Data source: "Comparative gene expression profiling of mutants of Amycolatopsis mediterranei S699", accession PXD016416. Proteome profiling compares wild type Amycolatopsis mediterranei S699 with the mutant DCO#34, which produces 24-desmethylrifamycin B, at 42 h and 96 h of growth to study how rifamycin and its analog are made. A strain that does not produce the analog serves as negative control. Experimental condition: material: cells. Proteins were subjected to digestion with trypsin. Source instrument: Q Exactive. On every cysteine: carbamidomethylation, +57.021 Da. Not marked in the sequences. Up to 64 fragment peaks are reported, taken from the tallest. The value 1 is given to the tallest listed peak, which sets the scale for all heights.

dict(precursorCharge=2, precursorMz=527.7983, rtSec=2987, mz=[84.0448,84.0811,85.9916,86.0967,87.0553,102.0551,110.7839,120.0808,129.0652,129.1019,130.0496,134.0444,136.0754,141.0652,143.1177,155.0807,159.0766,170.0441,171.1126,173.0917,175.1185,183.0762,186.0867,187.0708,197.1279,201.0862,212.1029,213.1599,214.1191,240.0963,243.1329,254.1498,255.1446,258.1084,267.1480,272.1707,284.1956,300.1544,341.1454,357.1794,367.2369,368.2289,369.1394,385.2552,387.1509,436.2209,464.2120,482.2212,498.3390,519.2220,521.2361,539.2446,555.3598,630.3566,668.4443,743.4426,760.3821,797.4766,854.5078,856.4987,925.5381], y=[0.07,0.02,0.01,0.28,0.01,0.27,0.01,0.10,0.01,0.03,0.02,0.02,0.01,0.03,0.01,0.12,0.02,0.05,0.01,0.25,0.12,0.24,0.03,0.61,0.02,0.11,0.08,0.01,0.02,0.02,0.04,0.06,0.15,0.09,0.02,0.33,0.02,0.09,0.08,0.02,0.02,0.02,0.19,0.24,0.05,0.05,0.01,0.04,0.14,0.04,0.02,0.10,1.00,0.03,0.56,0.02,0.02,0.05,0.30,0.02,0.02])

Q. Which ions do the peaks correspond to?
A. 555.3598 [y5], 187.0708 [int GE], 668.4443 [y6], 272.1707 [y2], 854.5078 [y8], 86.0967 [immonium L/I], 102.0551 [a1], 173.0917 [a2], 385.2552 [y3], 183.0762 [b2-H2O], 369.1394 [b4-H2O], 255.1446 [y2-NH3], 498.3390 [y4], 175.1185 [y1], 201.0862 [b2], 539.2446 [b6-H2O], 300.1544 [int GEL], 258.1084 [b3], 84.0448 [immonium E-H2O], 387.1509 [b4], 243.1329 [int EL], 482.2212 [b5-H2O], 159.0766 [int GE-CO], 240.0963 [b3-H2O], 368.2289 [y3-NH3], 284.1956 [int LGL], 925.5381 [y9], 129.0652 [int AG], 171.1126 [int LG], 143.1177 [int LG-CO]

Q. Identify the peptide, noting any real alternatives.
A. EAGELGLLPR (0.99)

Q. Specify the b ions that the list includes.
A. b2, b3 and b4.

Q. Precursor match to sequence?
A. Calculated m/z 527.7982 implies an error of +0.2 ppm.

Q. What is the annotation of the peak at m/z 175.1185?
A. Assignment for m/z 175.1185: y1, i.e. the last residue (R), charge 1+.